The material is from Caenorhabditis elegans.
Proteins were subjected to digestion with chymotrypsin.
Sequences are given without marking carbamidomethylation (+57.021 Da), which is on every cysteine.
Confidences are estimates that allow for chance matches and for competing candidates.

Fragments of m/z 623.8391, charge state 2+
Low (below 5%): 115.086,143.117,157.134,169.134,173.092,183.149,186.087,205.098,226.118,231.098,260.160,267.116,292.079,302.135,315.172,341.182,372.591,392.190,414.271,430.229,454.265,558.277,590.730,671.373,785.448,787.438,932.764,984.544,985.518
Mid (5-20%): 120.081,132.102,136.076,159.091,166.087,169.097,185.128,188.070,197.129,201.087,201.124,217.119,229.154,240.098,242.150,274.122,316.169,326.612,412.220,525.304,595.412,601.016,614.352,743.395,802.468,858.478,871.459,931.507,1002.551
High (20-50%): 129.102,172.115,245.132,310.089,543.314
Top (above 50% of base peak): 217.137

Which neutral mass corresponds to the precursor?
Evaluating 2 × (m/z − 1.00728) gives 1245.664 Da.

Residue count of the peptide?
Length: 11 residues.

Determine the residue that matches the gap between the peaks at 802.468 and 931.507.
The observed gap, 129.039, agrees with the residue mass of glutamate (E), 129.043.

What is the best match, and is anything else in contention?
1. MLAETKIAEQL (0.99)

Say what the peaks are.
y(1) (132.102) | y(2) (260.160) | y(7) (802.468) | y(8) (931.507) | y(9) (1002.551) | b(2) (245.132) | b(3) (316.169) | b(7) (787.438) | b(8) (858.478) | y(2)-H2O (242.150) | y(7)-NH3 (785.448) | y(9)-H2O (984.544) | y(9)-NH3 (985.518) | a(2) (217.137) | internal AET (302.135) | internal TKIA (414.271) | internal AETK (430.229)

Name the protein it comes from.
SAP domain-containing ribonucleoprotein (ccar-1, A0A0S4XR43), residues 537 to 547.

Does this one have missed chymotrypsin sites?
Total missed: 1 (after L2).